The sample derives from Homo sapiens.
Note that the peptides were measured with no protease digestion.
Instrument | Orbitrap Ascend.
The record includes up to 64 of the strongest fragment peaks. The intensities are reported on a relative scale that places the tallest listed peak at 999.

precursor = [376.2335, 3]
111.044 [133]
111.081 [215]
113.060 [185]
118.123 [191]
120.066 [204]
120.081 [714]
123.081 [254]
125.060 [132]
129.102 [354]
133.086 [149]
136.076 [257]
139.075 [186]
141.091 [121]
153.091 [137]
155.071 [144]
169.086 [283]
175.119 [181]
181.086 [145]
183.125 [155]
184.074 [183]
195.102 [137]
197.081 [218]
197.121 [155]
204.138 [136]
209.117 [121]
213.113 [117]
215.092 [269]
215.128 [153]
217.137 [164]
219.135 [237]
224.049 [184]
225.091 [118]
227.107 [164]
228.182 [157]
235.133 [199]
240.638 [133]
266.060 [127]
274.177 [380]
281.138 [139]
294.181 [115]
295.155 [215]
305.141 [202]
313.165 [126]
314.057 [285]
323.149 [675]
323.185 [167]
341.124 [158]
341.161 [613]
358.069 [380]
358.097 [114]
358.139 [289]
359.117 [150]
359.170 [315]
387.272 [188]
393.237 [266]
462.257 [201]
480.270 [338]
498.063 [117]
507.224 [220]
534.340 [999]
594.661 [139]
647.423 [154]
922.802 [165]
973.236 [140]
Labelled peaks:
175.119 → y1 +R
387.272 → y3 +VL
534.340 → y4 +F
647.423 → y5 +I
393.237 → b3 +RVH
197.121 → b3(2+)
480.270 → b4 +S
240.638 → b4(2+)
120.081 → b2-NH3(2+)
462.257 → b4-H2O
228.182 → a2
Ranking:
* RVHSIFVLR (confidence 0.99)
PTMs: none | Formula: C52H87N17O11 | Precursor error: +1.4 ppm | Taxon: Homo sapiens | Measured neutral mass: 1125.679 Da